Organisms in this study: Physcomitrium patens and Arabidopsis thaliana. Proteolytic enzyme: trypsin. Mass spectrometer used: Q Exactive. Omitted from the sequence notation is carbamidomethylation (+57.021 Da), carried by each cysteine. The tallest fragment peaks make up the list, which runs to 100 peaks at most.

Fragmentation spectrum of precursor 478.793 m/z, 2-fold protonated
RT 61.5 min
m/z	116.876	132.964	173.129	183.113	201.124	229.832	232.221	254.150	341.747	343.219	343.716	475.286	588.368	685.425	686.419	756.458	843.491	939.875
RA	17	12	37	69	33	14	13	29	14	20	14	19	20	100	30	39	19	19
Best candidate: LSAPLGGLTK
Certainty: 0.99
Chemical formula: C43H77N11O13
Monoisotopic mass: 955.5702 Da
Matched intensity: 74%
Backbone bonds with an ion: 5 of 9
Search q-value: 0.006
Observed mass: 955.571 Da
Order taken from the database: G6-K10
Ions assigned: 173.129 a2 | 183.113 b2-H2O | 201.124 b2 | 254.150 b3-H2O | 343.219 y7++ | 475.286 y5 | 588.368 y6 | 685.425 y7 | 756.458 y8 | 843.491 y9